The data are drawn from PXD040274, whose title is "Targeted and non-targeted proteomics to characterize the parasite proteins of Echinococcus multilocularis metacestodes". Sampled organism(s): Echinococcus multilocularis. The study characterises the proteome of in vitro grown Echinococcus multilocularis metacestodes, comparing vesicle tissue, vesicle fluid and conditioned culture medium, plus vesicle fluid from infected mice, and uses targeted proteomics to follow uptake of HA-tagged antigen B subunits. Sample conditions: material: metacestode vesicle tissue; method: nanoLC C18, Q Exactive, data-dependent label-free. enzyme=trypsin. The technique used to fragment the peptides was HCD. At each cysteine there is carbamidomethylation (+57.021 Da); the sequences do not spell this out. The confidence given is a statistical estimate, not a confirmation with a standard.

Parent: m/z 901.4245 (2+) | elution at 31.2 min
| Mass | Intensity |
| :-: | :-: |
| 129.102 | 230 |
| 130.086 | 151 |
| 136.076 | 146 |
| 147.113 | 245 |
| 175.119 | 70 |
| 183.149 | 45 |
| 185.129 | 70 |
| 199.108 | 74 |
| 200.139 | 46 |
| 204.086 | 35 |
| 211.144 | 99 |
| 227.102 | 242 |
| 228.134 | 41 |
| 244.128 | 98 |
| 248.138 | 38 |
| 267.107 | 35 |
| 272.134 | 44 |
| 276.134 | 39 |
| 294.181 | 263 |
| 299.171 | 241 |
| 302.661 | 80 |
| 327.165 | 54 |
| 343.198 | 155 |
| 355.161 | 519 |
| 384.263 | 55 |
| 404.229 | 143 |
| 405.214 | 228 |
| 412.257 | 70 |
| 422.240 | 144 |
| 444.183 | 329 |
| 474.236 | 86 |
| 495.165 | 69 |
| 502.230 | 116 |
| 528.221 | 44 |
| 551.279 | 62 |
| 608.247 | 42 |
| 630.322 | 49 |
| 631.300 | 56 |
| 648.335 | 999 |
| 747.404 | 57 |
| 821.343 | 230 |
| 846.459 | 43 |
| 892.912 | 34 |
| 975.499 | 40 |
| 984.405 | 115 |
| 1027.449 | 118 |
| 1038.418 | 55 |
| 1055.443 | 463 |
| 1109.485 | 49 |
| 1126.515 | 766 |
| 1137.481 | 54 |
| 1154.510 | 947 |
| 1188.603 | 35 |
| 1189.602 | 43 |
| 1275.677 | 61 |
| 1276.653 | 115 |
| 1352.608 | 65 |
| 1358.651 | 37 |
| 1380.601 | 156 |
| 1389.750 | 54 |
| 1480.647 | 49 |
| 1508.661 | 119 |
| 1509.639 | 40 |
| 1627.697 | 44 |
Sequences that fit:
1. RDGDFTEYAVPEQFK	0.99
Elemental formula: C81H116N20O27
Theoretical neutral mass: 1800.8319 Da
Share of listed intensity explained: 78%
Bonds covered: 10 of 14
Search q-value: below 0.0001
From protein: Adenylyl cyclase-associated protein (EmuJ_000897100, A0A068YG57)
Location: 424-438
Species: Echinococcus multilocularis
Precursor neutral mass: 1800.834 Da
Residues whose order the peaks leave open: R1-D2, G3-D4, F5-E7
Identified fragments: y1+ at 147.11, y2+ at 294.18, y3+ at 422.24, y4+ at 551.28, y5+ at 648.34, y6+ at 747.40, y11+ at 1358.65, b2+ at 272.13, b4+ at 444.18, b7+ at 821.34, b8+ at 984.41, b9+ at 1055.44, b9++ at 528.22, b10+ at 1154.51, b12+ at 1380.60, b13+ at 1508.66, y1-H2O+ at 129.10, y1-NH3+ at 130.09, y3-H2O+ at 404.23, y3-NH3+ at 405.21, y5-H2O+ at 630.32, b9-NH3+ at 1038.42, b10-NH3+ at 1137.48, a9+ at 1027.45, a10+ at 1126.52, a12+ at 1352.61, p-NH3++ at 892.91, internal-PE-CO at 199.11, internal-PE at 227.10, internal-QF-CO at 248.14, internal-QF at 276.13, internal-PEQ at 355.16, internal-PEQF at 502.23, imm Y at 136.08